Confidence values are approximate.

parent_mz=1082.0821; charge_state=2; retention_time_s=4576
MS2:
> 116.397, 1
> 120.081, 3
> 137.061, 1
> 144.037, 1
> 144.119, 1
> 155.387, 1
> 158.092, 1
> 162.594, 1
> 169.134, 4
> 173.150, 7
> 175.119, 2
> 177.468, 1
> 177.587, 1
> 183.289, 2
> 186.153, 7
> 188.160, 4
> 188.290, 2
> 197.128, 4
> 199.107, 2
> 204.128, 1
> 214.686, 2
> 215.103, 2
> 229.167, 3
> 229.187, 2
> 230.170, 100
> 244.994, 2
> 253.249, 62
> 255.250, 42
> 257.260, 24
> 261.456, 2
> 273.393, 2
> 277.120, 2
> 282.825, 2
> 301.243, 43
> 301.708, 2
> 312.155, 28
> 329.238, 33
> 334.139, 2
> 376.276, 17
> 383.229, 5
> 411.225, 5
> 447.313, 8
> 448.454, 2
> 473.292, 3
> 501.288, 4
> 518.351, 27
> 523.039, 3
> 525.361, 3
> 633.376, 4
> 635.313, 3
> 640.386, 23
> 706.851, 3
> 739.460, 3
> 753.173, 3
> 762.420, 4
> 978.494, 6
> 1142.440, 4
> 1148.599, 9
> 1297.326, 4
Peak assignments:
| m/z | ion |
|---|---|
| 120.081 | imm F |
| 230.170 | tag ion |
| 301.243 | a1 |
| 312.155 | PVD internal |
| 329.238 | b1 |
| 334.139 | FEG internal |
| 376.276 | y1 |
| 411.225 | PVDV internal |
| 447.313 | y2 |
| 518.351 | y3 |
| 525.361 | b3 |
| 633.376 | y4 |
| 640.386 | b4 |
| 739.460 | b5 |
| 762.420 | y5 |
| 978.494 | y7 |
| 1148.599 | y9 |
Candidate sequences:
#1 (+229.16)-VPVDVFEGITDEDAAK(+229.16): 99%
Modifications: a TMT 6/10/11-plex tag on the N-terminus and a TMT 6/10/11-plex tag on K16
Chemical formula: C91[13C]8H157N19[15N]2O32
Calculated mass: 2162.1513 Da
Explained intensity: 58%
Bonds covered: 11 of 15
Observed mass: 2162.150 Da

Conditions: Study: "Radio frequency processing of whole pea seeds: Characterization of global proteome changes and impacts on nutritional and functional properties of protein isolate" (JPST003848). Source organism: Lathyrus oleraceus subsp. oleraceus. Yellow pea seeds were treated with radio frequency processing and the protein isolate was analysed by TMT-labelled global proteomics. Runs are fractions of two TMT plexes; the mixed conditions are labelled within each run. Experimental condition: material: seed protein isolate. The peptides result from digestion with trypsin. Instrument: Q Exactive.